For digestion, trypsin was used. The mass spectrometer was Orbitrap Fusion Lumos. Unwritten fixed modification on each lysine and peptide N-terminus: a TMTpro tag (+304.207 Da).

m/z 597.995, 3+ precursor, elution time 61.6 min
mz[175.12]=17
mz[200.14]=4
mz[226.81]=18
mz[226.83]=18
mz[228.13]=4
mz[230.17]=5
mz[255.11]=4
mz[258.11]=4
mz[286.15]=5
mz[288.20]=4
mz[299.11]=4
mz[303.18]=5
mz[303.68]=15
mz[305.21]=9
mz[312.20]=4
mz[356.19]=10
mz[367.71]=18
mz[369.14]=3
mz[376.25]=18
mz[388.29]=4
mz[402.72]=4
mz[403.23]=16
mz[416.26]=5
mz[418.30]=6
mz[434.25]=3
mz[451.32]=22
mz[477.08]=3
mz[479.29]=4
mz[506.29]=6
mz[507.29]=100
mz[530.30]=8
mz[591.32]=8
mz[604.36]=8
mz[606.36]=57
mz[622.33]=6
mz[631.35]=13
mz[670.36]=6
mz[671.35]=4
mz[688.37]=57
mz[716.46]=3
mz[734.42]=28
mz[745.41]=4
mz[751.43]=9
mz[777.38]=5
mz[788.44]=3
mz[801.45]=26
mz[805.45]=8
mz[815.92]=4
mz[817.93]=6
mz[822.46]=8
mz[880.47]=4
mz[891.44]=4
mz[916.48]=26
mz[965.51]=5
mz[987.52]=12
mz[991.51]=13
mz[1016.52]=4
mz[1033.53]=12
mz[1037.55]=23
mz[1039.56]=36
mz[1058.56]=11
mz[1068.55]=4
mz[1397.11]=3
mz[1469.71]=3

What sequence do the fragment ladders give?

The neutral mass of the precursor (m/z 597.995, 3+) is 1790.963 Da.

Take water plus a proton (19.018) as the start and read the y series from the C-terminus:
y1 175.12: +156.10 = R
y2 303.18: +128.06 = Q
y3 416.26: +113.08 = L/I
y4 530.30: +114.04 = N
y5 631.35: +101.05 = T
y6 688.37: +57.02 = G
y7 801.45: +113.08 = L/I
y8 916.48: +115.03 = D
y9 987.52: +71.04 = A
y10 1058.56: +71.04 = A
Delta mass, final y ion to intact peptide (MH+): 733.41 = residues not identified by this step

The b-ion series, read from the N-terminus, with a start of 1.007 (one proton):
b1 376.25: +375.24 = A with the terminal +304.21
b2 507.29: +131.04 = M
b3 606.36: +99.07 = V
b4 734.42: +128.06 = Q
b5 805.45: +71.03 = A
b(n) 991.51: +186.06 = possibly W, or A + D, or E + G

We match the spectrum to AMVQAADLGTNIQR, calculated mass 1790.963 Da. These steps cannot tell L from I.

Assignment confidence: 99%
Ions assigned: 175.12 is y1, 200.14 is int. VQ-CO, 228.13 is int. VQ, 258.11 is int. AAD, 286.15 is y2-NH3, 303.18 is y2, 305.21 is intact tag, 356.19 is int. NIQ, 376.25 is b1, 416.26 is y3, 479.29 is a2, 507.29 is b2, 530.30 is y4, 606.36 is b3, 631.35 is y5, 670.36 is y6-H2O, 671.35 is y6-NH3, 688.37 is y6, 734.42 is b4, 801.45 is y7, 805.45 is b5, 916.48 is y8, 987.52 is y9, 991.51 is b7, 1058.56 is y10